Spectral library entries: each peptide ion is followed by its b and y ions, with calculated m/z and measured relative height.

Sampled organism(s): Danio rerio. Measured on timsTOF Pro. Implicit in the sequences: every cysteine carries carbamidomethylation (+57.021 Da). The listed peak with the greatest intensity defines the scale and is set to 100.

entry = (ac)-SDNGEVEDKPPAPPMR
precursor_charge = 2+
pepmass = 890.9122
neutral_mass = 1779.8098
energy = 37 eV
m/e        Abund      label
--------------------------------
403.212    77         y3
416.141    13         b4
500.265    64         y4
545.184    96         b5
644.252    33         b6
668.355    100        y6
765.408    75         y7
1008.530   45         y9

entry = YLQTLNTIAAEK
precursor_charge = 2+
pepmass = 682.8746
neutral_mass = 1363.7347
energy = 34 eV
m/e        Abund      label
--------------------------------
276.155    5          y2
277.155    31         b2
347.193    29         y3
405.213    36         b3
418.230    88         y4
506.261    15         b4
531.314    42         y5
619.345    23         b5
632.361    37         y6
746.404    100        y7
834.436    29         b7
859.488    52         y8
947.520    6          b8
960.536    68         y9
1018.557   9          b9
1088.595   65         y10
1089.594   11         b10
1218.636   21         b11

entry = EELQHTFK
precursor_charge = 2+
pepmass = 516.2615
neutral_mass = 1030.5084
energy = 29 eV
m/e        Abund      label
--------------------------------
259.092    66         b2
294.181    32         y2
395.229    100        y3
532.288    55         y4
660.346    40         y5
738.342    42         b6
773.430    79         y6
885.410    16         b7